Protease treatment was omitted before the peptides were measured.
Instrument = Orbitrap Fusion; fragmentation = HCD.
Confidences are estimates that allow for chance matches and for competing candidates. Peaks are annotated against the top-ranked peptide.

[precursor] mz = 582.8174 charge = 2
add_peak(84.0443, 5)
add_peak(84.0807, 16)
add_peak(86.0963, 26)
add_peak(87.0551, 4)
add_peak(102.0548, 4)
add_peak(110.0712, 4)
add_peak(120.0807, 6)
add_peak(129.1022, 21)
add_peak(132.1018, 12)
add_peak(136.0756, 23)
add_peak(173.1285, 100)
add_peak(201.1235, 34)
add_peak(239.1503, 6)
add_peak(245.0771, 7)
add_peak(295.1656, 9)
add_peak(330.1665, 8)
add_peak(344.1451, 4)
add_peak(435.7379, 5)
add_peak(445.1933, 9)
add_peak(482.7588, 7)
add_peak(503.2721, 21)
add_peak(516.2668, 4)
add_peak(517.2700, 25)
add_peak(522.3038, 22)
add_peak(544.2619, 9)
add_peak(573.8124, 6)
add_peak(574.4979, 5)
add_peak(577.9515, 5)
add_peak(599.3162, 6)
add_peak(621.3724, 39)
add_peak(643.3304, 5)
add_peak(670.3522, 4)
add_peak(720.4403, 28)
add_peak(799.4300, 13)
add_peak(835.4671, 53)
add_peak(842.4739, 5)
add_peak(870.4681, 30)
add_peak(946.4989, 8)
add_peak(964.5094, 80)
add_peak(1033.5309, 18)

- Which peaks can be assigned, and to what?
  132.10: y(1); 295.17: y(2); 522.30: y(4); 621.37: y(5); 720.44: y(6); 835.47: y(7); 964.51: y(8); 482.76: y(8)^2; 201.12: b(2); 330.17: b(3); 445.19: b(4); 544.26: b(5); 643.33: b(6); 799.43: b(7); 870.47: b(8); 435.74: b(8)^2; 1033.53: b(9); 517.27: b(9)^2; 946.50: y(8)-18; 173.13: a(2); 516.27: a(5); 842.47: a(8); 573.81: prec-18^2; 245.08: internal ED; 344.15: internal EDV; 84.04: imm. E-18; 86.10: imm. L/I; 102.05: imm. E; 136.08: imm. Y

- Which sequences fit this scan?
  SLEDVVRAYL
Certainty: 99%

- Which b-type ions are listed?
  b2, b3, b4, b5, b6, b7, b8 and b9.